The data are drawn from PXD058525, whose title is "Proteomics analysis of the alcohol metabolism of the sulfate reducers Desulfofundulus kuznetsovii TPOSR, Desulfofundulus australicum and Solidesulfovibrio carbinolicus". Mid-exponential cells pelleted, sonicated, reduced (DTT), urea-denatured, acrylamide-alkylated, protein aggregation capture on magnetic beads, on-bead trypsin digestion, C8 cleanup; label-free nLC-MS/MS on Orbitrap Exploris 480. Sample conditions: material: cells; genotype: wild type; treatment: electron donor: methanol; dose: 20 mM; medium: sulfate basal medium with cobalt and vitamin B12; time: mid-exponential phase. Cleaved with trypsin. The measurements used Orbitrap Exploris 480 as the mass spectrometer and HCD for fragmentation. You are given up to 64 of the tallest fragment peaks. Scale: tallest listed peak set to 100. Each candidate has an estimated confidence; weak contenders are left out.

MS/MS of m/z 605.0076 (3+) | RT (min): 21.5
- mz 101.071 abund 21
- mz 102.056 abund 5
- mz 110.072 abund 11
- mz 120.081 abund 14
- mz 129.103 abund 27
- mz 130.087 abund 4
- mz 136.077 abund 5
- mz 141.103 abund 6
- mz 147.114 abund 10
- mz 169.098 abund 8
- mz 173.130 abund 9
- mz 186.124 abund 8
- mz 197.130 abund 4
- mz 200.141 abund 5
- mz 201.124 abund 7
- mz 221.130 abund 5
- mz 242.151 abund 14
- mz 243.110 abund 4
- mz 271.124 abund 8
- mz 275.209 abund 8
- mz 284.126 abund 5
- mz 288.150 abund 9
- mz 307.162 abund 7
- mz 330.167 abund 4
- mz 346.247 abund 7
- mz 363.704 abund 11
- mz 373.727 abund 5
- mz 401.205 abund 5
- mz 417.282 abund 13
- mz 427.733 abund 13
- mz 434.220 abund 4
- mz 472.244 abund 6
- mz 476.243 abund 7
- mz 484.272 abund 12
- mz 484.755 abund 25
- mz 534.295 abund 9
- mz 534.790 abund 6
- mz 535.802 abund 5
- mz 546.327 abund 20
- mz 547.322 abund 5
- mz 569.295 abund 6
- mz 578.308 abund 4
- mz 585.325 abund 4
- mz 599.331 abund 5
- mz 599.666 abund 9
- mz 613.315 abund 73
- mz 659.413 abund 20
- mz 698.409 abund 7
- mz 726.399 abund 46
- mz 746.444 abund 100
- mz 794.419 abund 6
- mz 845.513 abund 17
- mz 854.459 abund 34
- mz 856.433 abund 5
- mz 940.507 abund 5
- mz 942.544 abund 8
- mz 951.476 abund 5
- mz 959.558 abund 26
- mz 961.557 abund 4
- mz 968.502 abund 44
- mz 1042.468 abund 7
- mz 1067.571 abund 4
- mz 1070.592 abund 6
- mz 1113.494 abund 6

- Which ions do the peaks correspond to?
    147.11 y1+ +K
  275.21 y2+ +K
  346.25 y3+ +A
  417.28 y4+ +A
  546.33 y5+ +E
  659.41 y6+ +L
  746.44 y7+ +S
  373.73 y7++
  845.51 y8+ +V
  959.56 y9+ +N
  288.15 b2+ +MR
  484.27 b4+ +PV
  613.32 b5+ +E
  307.16 b5++
  726.40 b6+ +L
  363.70 b6++
  854.46 b7+ +Q
  427.73 b7++
  968.50 b8+ +N
  484.76 b8++
  1067.57 b9+ +V
  534.30 b9++
  129.10 y1-H2O+
  130.09 y1-NH3+
  1070.59 y10-NH3+
  535.80 y10-NH3++
  271.12 b2-NH3+
  951.48 b8-NH3+
  476.24 b8-NH3++
  569.30 b10-NH3++
  585.33 a5+
  698.41 a6+
  940.51 a8+
  599.33 prec-NH3+++
  173.13 internal SL-CO
  197.13 internal PV
  200.14 internal AK
  201.12 internal SL
  242.15 internal LQ
  243.11 internal QN
  330.17 internal SLE
  401.21 internal SLEA
  101.07 immonium Q
  102.06 immonium E
  599.67 prec-NH3+++ isotope

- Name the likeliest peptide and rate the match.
  MRPVELQNVSLEAAKK (0.99)

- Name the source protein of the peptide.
  Signaling protein (C3Y92_18915, A0A4P6HPH6, Solidesulfovibrio carbinolicus), residues 200 to 215.